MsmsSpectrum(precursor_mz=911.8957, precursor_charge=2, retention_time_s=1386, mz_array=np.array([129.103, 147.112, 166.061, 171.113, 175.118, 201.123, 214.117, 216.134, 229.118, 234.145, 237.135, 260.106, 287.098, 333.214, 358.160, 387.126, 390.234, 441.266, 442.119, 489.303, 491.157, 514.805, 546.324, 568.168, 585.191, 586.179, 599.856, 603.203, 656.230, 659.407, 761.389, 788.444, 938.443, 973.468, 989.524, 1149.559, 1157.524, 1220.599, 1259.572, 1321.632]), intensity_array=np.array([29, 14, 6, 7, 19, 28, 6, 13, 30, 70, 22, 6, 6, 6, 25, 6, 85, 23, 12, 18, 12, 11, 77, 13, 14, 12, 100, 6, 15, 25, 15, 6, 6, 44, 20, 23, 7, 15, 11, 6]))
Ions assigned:
y1-18: 129.103
y1: 147.112
int. IG: 171.113
int. GVG: 214.117
y2-18: 216.134
y2: 234.145
int. DNG: 287.098
y3: 333.214
b4: 387.126
y4: 390.234
y5: 489.303
int. C[Carbamidomethyl]SNE: 491.157
y6: 546.324
b6-18: 585.191
b6-17: 586.179
b6: 603.203
b7-18: 656.230
y7: 659.407
y8: 788.444
y10: 989.524
y11: 1149.559
y12: 1220.599
y13: 1321.632
Best hit: [Carbamyl]-GDNGDTAC[Carbamidomethyl]SNEIGVGVSK
Reliability: very strong, 99%
Other contenders: none found
Modified residues: carbamylation on the N-terminus and carbamidomethylation on C8
Theoretical neutral mass: 1821.7799 Da
Mass error: -1.7 ppm
Cleavages seen: 13 of 17
Protein's organism: Homo sapiens

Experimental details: In terms of species, the sample is from Homo sapiens. Recorded for this sample: material: lung tissue; clinical group: lung squamous cell carcinoma tumor; method: label-free LC-MS/MS, Q Exactive, basic reversed-phase fractionation; fraction: bRPLC fraction 10. The peptides result from digestion with trypsin. Ion dissociation was performed by HCD.